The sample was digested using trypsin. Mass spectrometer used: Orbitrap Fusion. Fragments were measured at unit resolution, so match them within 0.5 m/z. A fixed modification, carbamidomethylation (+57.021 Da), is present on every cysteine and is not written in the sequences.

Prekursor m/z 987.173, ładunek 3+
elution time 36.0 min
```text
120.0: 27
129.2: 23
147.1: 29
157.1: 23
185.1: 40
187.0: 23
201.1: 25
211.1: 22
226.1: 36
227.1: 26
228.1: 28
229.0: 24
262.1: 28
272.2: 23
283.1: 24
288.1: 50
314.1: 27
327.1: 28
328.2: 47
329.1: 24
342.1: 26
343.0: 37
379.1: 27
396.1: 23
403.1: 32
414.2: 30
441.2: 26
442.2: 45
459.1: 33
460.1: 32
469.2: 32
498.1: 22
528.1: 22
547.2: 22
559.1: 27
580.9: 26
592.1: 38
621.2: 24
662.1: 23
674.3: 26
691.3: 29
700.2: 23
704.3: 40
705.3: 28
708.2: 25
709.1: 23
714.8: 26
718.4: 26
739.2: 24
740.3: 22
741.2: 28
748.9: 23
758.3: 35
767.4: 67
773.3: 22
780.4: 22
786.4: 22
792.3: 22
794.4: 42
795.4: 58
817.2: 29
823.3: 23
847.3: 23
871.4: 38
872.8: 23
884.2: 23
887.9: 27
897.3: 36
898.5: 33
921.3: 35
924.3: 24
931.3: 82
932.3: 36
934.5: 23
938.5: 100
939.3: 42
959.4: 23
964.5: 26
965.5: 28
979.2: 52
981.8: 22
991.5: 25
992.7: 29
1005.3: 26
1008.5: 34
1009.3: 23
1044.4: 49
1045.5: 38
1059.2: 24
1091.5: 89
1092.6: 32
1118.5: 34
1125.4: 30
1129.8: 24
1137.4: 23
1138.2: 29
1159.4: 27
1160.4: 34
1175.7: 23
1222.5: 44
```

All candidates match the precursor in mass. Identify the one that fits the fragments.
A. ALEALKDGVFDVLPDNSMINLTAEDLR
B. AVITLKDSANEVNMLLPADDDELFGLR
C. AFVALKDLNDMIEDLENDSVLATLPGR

Answer: A (ALEALKDGVFDVLPDNSMINLTAEDLR). How many b and y ions does each candidate match? 15 for A, 6 for B and 5 for C.

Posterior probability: 99%
Assigned peaks:
120.0: F immonium
288.1: y2
314.1: b3 or b6^2+
403.1: y3
498.1: b5
704.3: y6
741.2: b7
792.3: b15^2+
795.4: y14^2+
817.2: y7
897.3: b9
931.3: y8
932.3: y8 iso1
1044.4: y9 or b10
1159.4: b11